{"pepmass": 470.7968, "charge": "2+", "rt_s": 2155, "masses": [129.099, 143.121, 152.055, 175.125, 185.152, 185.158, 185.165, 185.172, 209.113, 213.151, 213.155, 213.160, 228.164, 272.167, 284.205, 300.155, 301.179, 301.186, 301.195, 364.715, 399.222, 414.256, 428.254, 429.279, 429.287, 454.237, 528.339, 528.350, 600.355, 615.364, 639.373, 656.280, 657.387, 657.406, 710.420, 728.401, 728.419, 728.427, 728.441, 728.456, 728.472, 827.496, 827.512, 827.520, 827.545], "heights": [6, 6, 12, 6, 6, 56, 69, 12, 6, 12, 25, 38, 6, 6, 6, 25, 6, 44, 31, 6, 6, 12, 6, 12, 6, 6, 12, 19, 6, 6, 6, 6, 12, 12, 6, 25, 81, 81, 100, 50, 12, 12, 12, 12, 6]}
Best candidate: IVAEVKPGK
ID confidence: 0.99
Lower-ranked matches: none found
Modified residues: none | Chemical formula: C43H77N11O12 | Mass error: +4.0 ppm | Matched intensity: 38% | Bond coverage: 6 of 8 | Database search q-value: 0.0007 | Neutral mass: 939.579 Da
Interpreted peaks: 185.165 = a2; 213.160 = b2; 300.155 = VAE internal; 301.186 = y3; 364.715 = y7++; 399.222 = VAEV internal; 414.256 = y8++; 429.279 = y4; 528.350 = y5; 639.373 = y6-H2O; 657.387 = y6; 710.420 = y7-H2O; 728.427 = y7; 827.496 = y8

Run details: The biological source of the sample is Chlamydomonas reinhardtii. Proteolytic enzyme: trypsin. What were the spectra measured on? TripleTOF 5600.